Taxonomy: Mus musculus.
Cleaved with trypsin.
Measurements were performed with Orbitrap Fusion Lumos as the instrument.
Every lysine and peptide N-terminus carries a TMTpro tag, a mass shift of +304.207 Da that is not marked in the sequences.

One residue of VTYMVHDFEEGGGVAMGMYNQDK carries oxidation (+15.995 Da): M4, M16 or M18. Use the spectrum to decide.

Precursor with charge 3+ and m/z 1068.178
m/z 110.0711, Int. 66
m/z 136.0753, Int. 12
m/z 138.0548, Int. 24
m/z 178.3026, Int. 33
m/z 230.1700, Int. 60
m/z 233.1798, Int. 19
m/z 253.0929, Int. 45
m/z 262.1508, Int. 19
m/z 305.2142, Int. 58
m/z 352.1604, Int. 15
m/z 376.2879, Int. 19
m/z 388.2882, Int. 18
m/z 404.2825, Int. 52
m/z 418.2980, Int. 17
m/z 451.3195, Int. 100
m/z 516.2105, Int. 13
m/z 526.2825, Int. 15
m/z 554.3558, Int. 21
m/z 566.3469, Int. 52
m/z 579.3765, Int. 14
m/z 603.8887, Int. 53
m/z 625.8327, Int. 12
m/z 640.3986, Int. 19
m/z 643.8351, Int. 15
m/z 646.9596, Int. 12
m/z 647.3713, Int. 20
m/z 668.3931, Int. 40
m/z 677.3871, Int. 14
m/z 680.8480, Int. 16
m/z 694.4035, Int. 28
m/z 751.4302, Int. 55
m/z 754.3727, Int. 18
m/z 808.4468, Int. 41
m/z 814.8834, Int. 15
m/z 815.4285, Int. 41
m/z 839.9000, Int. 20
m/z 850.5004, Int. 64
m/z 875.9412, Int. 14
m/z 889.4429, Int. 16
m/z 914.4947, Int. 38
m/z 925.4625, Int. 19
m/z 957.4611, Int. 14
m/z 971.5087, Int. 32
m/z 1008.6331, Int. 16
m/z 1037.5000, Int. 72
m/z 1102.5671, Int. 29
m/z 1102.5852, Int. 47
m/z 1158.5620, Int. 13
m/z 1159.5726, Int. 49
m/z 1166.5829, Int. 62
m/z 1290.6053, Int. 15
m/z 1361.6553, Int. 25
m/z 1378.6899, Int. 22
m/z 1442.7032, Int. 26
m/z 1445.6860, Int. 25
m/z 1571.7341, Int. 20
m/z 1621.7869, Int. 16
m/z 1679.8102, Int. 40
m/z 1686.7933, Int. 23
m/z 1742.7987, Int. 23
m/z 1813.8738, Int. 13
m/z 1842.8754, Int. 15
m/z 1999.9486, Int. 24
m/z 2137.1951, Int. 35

Site: M4. Peptide: VTYM[Oxidation]VHDFEEGGGVAMGMYNQDK. The ion evidence from b(4) at 815.4285, b(5) at 914.4947 and b(7) at 1166.5829 matches a modified M4 and not a modification on M16. Fits M4, not M18: b(4) at 815.4285, y(7) at 1159.5726 and b(7) at 1166.5829.

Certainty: 99%
Assigned peaks: 110.07: immonium H, 136.08: immonium Y, 253.09: internal HD, 305.21: tag ion, 352.16: internal VHD, 376.29: a(1), 404.28: b(1), 451.32: y(1), 526.28: b(6)^2, 566.35: y(2), 640.40: a(3), 668.39: b(3), 694.40: y(3), 751.43: b(4)-CH4SO, 808.45: y(4), 814.88: b(11)^2, 815.43: b(4), 850.50: b(5)-CH4SO, 914.49: b(5), 971.51: y(5), 1102.59: b(7)-CH4SO, 1159.57: y(7), 1166.58: b(7), 1290.61: y(8), 1361.66: y(9), 1378.69: b(9)-CH4SO, 1442.70: b(9), 1571.73: b(10), 1621.79: b(12)-CH4SO, 1742.80: b(13)